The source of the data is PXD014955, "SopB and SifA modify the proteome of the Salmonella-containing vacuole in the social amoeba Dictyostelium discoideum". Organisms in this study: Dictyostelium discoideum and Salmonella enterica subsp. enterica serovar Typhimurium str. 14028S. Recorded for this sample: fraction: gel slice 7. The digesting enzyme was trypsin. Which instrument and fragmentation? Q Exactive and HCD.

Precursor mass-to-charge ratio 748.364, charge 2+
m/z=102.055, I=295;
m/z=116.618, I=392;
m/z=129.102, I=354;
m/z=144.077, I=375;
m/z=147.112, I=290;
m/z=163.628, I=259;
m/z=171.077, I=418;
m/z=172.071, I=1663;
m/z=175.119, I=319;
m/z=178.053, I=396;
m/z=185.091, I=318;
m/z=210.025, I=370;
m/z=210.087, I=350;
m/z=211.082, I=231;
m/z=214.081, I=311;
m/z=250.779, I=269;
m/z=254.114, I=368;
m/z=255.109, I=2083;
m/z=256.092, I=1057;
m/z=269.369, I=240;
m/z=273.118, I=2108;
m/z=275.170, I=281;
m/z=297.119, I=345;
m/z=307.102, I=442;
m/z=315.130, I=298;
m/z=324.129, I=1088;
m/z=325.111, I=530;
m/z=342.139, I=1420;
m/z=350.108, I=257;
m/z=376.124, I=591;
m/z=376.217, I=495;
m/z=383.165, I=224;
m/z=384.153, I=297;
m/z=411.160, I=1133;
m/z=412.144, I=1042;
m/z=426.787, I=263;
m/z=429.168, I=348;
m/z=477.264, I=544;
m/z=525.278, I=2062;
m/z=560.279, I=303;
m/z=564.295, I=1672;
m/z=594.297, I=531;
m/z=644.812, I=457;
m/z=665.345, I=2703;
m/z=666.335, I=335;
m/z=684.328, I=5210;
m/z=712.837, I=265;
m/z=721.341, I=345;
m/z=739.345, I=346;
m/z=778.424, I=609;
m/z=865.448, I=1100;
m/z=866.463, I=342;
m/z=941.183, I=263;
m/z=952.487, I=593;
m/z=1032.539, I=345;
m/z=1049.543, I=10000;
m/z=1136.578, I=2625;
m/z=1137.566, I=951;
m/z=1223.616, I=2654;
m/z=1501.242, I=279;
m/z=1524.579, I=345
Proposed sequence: NGTSSPSSITSTTQK [99%]
Formula: C59H102N18O27 | Explained intensity: 64% | Stretches of unproven order: N1-G2
Assignments:
y1 +K	147.112
y2 +Q	275.170
y3 +T	376.217
y4 +T	477.264
y5 +S	564.295
y6 +T	665.345
y7 +I	778.424
y8 +S	865.448
y9 +S	952.487
y10 +P	1049.543
y10++	525.278
y11 +S	1136.578
y12 +S	1223.616
b2 +NG	172.071
b3 +T	273.118
y1-H2O	129.102
y11-NH3++	560.279
b3-H2O	255.109
b3-NH3	256.092
b4-H2O	342.139
b5-H2O	429.168
a2	144.077
precursor-H2O++	739.345
internal-SP	185.091